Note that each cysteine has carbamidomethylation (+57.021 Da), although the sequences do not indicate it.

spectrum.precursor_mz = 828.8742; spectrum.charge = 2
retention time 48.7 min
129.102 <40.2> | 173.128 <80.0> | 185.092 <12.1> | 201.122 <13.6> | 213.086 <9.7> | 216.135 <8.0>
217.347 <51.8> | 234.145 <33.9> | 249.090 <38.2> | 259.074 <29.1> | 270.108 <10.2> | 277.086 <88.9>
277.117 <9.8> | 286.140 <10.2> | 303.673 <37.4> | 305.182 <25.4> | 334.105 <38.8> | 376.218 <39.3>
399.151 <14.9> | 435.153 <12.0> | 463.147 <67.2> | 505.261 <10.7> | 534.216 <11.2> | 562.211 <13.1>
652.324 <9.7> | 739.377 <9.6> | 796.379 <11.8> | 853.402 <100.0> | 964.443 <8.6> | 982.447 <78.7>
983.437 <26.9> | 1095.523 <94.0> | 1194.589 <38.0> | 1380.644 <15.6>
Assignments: 234.145 -> y2; 305.182 -> y3; 376.218 -> y4; 505.261 -> y5; 652.324 -> y6; 796.379 -> y8; 853.402 -> y9; 982.447 -> y10; 1095.523 -> y11; 1194.589 -> y12; 1380.644 -> y14; 277.086 -> b2; 334.105 -> b3; 463.147 -> b4; 562.211 -> b5; 129.102 -> y1-H2O; 216.135 -> y2-H2O; 964.443 -> y10-H2O; 213.086 -> b2-CH4SO; 259.074 -> b2-H2O; 270.108 -> b3-CH4SO; 399.151 -> b4-CH4SO; 249.090 -> a2; 435.153 -> a4; 277.117 -> FE internal; 286.140 -> GEV internal
Match: M[Oxidation]EGEVLEGGSFEAASK (confident, 99%)
PTMs: oxidation on M1
Bonds covered: 12 of 15
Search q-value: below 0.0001
Organism: Streptococcus mutans
Measured neutral mass: 1655.734 Da
Order taken from the database: M1-E2, G9-S10, S15-K16

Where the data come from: Organism(s): Streptococcus mutans serotype C. Experimental condition: material: cytoplasmic membrane; medium: Terleckyj defined medium; genotype: wild type. The digesting enzyme was trypsin. The spectra were recorded on Q Exactive HF.